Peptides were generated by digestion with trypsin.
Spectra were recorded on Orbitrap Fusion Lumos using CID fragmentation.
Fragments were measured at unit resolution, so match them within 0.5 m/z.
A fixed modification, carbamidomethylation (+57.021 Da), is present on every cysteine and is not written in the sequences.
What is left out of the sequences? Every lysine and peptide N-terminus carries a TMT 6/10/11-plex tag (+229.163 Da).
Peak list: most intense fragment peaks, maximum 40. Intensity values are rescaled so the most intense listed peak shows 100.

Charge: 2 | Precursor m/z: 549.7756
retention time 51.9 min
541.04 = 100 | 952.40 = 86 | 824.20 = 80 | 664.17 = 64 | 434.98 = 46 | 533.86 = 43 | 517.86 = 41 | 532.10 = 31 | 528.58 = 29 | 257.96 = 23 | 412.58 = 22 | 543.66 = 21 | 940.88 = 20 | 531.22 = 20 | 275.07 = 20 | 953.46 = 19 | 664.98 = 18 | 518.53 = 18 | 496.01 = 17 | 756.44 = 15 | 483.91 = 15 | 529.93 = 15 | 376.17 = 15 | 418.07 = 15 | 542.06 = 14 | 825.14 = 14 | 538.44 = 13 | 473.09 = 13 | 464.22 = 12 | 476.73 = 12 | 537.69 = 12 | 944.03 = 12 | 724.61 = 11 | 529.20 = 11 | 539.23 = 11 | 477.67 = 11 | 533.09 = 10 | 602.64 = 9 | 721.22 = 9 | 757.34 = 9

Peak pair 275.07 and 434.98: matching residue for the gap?
The separation is 159.91, consistent with cysteine (C) with carbamidomethylation at residue mass 160.03.

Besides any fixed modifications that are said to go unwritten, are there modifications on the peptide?
Negative.

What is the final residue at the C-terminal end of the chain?
Glutamine, symbol Q.

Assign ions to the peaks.
m/z 275.07: y2 +QQ
m/z 434.98: y3 +C
m/z 464.22: b2 +YA
m/z 664.17: b4 +SI
m/z 824.20: b5 +C
m/z 952.40: b6 +Q
m/z 257.96: y2-NH3
m/z 418.07: y3-NH3
m/z 541.04: precursor-H2O 2+
m/z 664.98: b4 M+1
m/z 825.14: b5 M+1
m/z 953.46: b6 M+1

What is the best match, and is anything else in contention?
YASICQQ
Conf.: high, 95%

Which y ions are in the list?
y2 and y3.

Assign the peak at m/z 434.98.
That peak, m/z 434.98, is y3: the last 3 residues (CQQ), charge 1+.